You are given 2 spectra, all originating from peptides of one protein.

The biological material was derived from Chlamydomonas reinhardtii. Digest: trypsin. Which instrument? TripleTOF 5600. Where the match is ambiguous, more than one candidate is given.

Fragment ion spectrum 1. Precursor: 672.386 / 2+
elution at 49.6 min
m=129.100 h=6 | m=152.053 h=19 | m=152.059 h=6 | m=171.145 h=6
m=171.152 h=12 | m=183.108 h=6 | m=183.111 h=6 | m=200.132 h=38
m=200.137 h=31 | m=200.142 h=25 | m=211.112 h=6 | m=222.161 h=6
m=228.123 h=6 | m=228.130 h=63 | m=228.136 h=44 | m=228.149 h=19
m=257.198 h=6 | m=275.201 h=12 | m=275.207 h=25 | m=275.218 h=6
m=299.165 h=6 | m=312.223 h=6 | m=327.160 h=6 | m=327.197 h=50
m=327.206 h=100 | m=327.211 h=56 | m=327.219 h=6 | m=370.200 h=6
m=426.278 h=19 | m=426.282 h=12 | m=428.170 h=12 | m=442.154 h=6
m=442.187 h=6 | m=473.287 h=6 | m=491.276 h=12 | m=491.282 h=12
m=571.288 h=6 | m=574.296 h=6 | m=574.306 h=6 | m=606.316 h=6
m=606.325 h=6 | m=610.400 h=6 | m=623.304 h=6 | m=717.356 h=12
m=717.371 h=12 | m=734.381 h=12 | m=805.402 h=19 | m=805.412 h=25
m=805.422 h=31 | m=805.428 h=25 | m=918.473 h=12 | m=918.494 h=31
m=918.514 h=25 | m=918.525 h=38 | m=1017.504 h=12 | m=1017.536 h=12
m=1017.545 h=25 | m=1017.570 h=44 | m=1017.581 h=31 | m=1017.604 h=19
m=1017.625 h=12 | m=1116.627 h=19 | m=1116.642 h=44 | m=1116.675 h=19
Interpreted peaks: 327.206 b3 | 228.136 b2 | 1017.570 y9 | 200.137 a2 | 918.494 y8 | 275.207 y2 | 426.278 b4 | 805.402 y7 | 1116.627 y10 | 491.282 y4 | 717.356 y6-NH3 | 734.381 y6 | 211.112 b2-NH3 | 257.198 y2-H2O | 606.316 y5 | 610.400 b6
Potential peptides:
1) NLVVIAQDTDKK (99%)

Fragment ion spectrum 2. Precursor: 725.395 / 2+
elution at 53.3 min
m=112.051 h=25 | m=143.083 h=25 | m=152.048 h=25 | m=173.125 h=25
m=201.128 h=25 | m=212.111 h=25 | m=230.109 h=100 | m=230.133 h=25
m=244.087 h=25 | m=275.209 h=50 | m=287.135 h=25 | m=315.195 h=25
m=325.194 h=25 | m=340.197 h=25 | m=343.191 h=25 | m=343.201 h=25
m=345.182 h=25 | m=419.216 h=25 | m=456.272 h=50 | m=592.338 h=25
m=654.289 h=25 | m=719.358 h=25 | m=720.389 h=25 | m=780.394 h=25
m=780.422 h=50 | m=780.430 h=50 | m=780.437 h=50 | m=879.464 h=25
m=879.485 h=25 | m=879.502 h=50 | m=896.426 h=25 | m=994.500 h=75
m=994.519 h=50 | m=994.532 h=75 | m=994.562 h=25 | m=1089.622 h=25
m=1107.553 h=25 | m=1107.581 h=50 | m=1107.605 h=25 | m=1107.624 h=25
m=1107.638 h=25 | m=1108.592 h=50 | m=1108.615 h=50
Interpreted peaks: 994.500 y9 | 275.209 y2 | 780.422 y7 | 1107.581 y10 | 143.083 b2 | 325.194 b4-H2O | 343.201 b4 | 345.182 internal TDK | 592.338 y5 | 879.485 y8
Potential peptides:
1) AASLLDVSTTTDKK (99%)

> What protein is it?
Oxygen-evolving enhancer protein 2, chloroplastic (PSBP, P11471).

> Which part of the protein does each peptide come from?
NLVVIAQDTDKK (115-126), AASLLDVSTTTDKK (167-180).

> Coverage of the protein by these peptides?
11% of the protein: 26 of 245 residues.